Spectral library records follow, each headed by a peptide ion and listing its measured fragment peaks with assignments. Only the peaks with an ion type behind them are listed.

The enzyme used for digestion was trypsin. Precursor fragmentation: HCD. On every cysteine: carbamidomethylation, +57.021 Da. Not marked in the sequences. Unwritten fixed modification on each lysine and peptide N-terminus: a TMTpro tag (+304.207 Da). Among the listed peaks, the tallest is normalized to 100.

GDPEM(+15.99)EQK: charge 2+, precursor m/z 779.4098
(305.215 12) tag ion
(362.236 8) b1
(449.268 4) a2
(451.320 20) y1
(477.263 100) b2
(562.353 3) y2-NH3
(579.379 14) y2
(675.363 6) a4
(690.411 3) y3-H2O
(703.359 13) b4
(708.422 10) y3
(747.409 89) precursor-CH4SO^2
(770.403 3) precursor-H2O^2
(786.395 5) b5-CH4SO
(791.459 13) y4-CH4SO
(850.394 2) b5
(855.458 2) y4
(915.439 7) b6-CH4SO
(920.504 2) y5-CH4SO
(979.438 3) b6
(1017.555 59) y6-CH4SO
(1043.497 6) b7-CH4SO
(1063.541 2) y6-H2O
(1081.553 17) y6
(1107.498 3) b7
(1132.582 3) y7-CH4SO
(1179.559 2) y7-NH3
Confidence in the match: 99%

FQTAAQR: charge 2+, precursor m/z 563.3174
(101.071 14) imm(Q)
(112.087 15) imm(R-NH3)
(120.081 26) imm(F)
(158.092 17) y1-NH3
(175.119 100) y1
(286.151 12) y2-NH3
(305.214 41) tag ion
(445.252 9) y4
(452.283 13) b1
(580.341 13) b2
(674.357 10) y6
(681.390 16) b3
(752.426 13) b4
(823.465 11) b5
Confidence in the match: 90%

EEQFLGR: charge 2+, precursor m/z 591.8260
(101.071 17) imm(Q)
(102.055 14) imm(E)
(112.087 15) imm(R-NH3)
(120.081 45) imm(F)
(158.093 27) y1-NH3
(175.119 100) y1
(215.114 9) y2-NH3
(232.141 9) y2
(305.215 38) tag ion
(434.257 17) b1
(535.303 8) a2
(563.300 9) b2
(620.353 20) y5
(691.356 22) b3
(749.394 17) y6
(838.428 14) b4
Confidence in the match: 98%

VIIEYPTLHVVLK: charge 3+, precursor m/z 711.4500
(102.056 11) imm(E)
(110.072 100) imm(H)
(136.076 42) imm(Y)
(171.113 9) int(PT-CO)
(181.097 14) int(PT-H2O)
(199.108 6) int(PT)
(209.140 15) int(HV-CO)
(223.155 5) int(LH-CO)
(237.135 11) int(HV)
(243.135 6) int(IE)
(251.151 7) int(LH)
(305.215 29) tag ion
(376.289 9) a1
(404.283 28) b1
(450.307 5) y5^2
(451.320 75) y1
(517.368 28) b2
(564.405 46) y2
(630.450 19) b3
(647.390 5) int(PTLHVV)
(663.473 56) y3
(685.902 19) b9^2
(735.441 6) b10^2
(759.494 73) b4
(762.541 30) y4
(894.559 6) a5
(899.598 14) y5
(922.558 54) b5
(1102.644 12) b7-H2O
(1120.653 11) b7
(1210.777 4) y8
(1215.728 6) b8-H2O
(1233.736 8) b8
Confidence in the match: 99%